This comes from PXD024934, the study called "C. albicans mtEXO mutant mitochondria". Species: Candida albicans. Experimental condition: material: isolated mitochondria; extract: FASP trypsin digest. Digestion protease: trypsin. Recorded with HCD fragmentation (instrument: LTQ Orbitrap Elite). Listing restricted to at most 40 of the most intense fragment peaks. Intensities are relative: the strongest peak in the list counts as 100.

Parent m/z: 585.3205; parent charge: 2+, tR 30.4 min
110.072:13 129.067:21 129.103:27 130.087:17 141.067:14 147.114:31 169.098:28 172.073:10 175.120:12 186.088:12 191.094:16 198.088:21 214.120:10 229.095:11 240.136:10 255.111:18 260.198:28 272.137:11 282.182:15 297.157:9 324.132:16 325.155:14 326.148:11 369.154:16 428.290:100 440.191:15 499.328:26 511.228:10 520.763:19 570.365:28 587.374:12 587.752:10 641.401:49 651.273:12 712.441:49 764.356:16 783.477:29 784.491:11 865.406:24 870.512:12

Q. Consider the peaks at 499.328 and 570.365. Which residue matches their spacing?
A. Measured gap 71.037 versus residue mass 71.037: a match to alanine (A).

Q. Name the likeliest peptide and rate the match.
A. AGGGGSAAAAAPAIK
Conf.: 99%

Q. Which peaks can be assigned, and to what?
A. 129.067 is b(2), 129.103 is y(1)-18, 130.087 is y(1)-17, 147.114 is y(1), 169.098 is AP internal, 172.073 is GGG internal, 186.088 is b(3), 214.120 is AAA internal, 229.095 is GGGG internal, 240.136 is AAP internal, 260.198 is y(2), 282.182 is PAI internal, 369.154 is b(6)-18, 428.290 is y(4), 440.191 is b(7)-18, 499.328 is y(5), 511.228 is b(8)-18, 570.365 is y(6), 641.401 is y(7), 712.441 is y(8), 783.477 is y(9), 870.512 is y(10)

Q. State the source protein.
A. Nucleoporin (FOB64_006324, A0A8H6BSR1), residues 7 to 21.

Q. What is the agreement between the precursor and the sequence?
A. Against the calculated m/z of 585.3173, the error is +5.5 ppm.

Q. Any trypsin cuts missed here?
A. None.

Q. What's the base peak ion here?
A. m/z 428.290 is due to y(4), that is, the last 4 residues (PAIK), charge 1+.